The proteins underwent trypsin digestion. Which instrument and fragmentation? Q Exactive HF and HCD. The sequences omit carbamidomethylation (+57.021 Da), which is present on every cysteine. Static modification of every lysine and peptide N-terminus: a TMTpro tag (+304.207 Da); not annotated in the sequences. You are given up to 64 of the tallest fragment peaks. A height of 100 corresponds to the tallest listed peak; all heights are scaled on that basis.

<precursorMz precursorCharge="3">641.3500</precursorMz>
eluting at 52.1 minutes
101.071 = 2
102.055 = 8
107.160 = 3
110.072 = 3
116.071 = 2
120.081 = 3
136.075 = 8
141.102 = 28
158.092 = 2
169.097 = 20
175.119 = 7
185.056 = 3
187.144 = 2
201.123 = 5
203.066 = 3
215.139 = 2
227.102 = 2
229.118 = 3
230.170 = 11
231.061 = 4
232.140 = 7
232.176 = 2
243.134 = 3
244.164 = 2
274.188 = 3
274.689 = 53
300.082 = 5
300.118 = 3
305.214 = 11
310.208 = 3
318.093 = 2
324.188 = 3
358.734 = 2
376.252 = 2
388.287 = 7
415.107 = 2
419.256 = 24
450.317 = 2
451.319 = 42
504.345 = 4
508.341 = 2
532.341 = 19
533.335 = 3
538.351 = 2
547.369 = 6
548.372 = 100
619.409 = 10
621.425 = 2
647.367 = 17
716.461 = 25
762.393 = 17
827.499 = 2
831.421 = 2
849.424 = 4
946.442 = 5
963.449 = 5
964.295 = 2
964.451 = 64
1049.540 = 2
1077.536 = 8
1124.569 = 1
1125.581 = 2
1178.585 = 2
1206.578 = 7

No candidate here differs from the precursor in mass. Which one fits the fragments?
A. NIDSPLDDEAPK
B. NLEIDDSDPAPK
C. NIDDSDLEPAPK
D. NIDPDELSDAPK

C, that is, NIDDSDLEPAPK.

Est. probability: 99%
Ions assigned: 451.32 -> y1 | 548.37 -> y2 | 274.69 -> y2++ | 619.41 -> y3 | 310.21 -> y3++ | 716.46 -> y4 | 358.73 -> y4++ | 419.26 -> b1 | 532.34 -> b2 | 647.37 -> b3 | 762.39 -> b4 | 849.42 -> b5 | 964.45 -> b6 | 1077.54 -> b7 | 1206.58 -> b8 | 827.50 -> y5-H2O | 831.42 -> b5-H2O | 946.44 -> b6-H2O | 504.35 -> a2 | 1049.54 -> a7 | 1178.59 -> a8 | 141.10 -> int(PA-CO) | 169.10 -> int(PA) | 185.06 -> int(DS-H2O) | 201.12 -> int(ID-CO) | 203.07 -> int(DS) | 215.14 -> int(LE-CO) | 227.10 -> int(EP) | 229.12 -> int(ID) | 231.06 -> int(DD) | 243.13 -> int(LE) | 300.08 -> int(DDS-H2O) | 318.09 -> int(DDS) | 102.06 -> immonium E | 305.21 -> tag ion